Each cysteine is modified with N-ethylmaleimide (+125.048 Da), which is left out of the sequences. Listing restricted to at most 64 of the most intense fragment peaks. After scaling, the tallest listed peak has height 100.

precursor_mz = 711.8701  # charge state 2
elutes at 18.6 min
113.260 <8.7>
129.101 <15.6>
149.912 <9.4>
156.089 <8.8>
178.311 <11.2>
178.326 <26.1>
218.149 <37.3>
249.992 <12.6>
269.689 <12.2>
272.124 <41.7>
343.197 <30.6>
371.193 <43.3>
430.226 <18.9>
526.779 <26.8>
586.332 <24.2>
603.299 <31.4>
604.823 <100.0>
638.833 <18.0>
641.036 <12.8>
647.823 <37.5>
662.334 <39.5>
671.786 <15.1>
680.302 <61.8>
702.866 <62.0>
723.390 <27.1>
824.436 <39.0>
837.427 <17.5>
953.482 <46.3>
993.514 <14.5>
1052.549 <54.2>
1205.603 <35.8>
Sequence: VN[Deamidated]GVVETHRPDAK (prob. 99%)
Modified residues: deamidation on N2
Molecular formula: C60H99N19O21
Calculated mass: 1421.7263 Da
Precursor mass error: -0.5 ppm
Bonds covered: 10 of 12
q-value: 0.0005
Neutral mass: 1421.726 Da
Fragment matches: y1-H2O = 129.10 | y2 = 218.15 | b3 = 272.12 | a4 = 343.20 | b4 = 371.19 | y4 = 430.23 | y9^2 = 526.78 | y5 = 586.33 | b11^2 = 603.30 | y11^2 = 604.82 | y12^2 = 662.33 | prec-H2O^2 = 702.87 | y6 = 723.39 | y7 = 824.44 | y8 = 953.48 | b9 = 993.51 | y9 = 1052.55 | b11 = 1205.60

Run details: Species in the dataset: Yarrowia lipolytica and Rhodotorula toruloides. Sample details: strain: IFO0880; material: cells; method: label-free data-dependent acquisition, Orbitrap Fusion Lumos. Proteins were cut into peptides with trypsin. Frag. method: HCD.